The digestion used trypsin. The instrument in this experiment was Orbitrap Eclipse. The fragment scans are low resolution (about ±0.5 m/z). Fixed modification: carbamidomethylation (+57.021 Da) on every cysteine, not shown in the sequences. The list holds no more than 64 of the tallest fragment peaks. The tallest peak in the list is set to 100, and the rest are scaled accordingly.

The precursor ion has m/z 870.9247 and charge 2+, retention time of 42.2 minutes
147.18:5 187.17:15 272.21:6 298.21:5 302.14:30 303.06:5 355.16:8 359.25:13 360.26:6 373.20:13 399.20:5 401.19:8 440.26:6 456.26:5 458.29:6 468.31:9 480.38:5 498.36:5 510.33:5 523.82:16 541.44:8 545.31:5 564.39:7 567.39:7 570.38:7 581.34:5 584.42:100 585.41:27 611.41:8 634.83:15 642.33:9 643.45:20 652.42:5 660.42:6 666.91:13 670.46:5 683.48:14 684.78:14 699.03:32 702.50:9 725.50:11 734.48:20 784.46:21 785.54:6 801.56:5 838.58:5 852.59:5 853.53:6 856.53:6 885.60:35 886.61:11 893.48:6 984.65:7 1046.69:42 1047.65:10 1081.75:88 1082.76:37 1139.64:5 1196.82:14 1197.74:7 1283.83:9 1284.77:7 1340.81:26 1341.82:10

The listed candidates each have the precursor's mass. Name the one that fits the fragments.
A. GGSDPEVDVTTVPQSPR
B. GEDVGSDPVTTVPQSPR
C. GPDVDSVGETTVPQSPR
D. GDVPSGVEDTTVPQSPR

B, i.e. GEDVGSDPVTTVPQSPR. Matched b and y ions: 9 for A, 21 for B, 9 for C and 9 for D.

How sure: 0.99
Annotation:
m/z 187.17: b2
m/z 272.21: y2
m/z 302.14: b3
m/z 359.25: y3
m/z 373.20: a4
m/z 401.19: b4
m/z 440.26: b5-H2O
m/z 458.29: b5
m/z 541.44: y10(2+)
m/z 545.31: b6
m/z 567.39: y5-NH3
m/z 584.42: y5
m/z 585.41: y5 isotope
m/z 642.33: b7-H2O
m/z 660.42: b7
m/z 683.48: y6
m/z 784.46: y7
m/z 785.54: y7 isotope
m/z 838.58: b9-H2O
m/z 856.53: b9
m/z 885.60: y8
m/z 886.61: y8 isotope
m/z 984.65: y9
m/z 1081.75: y10
m/z 1082.76: y10 isotope
m/z 1139.64: b12-H2O
m/z 1196.82: y11
m/z 1197.74: y11 isotope
m/z 1283.83: y12
m/z 1284.77: y12 isotope
m/z 1340.81: y13
m/z 1341.82: y13 isotope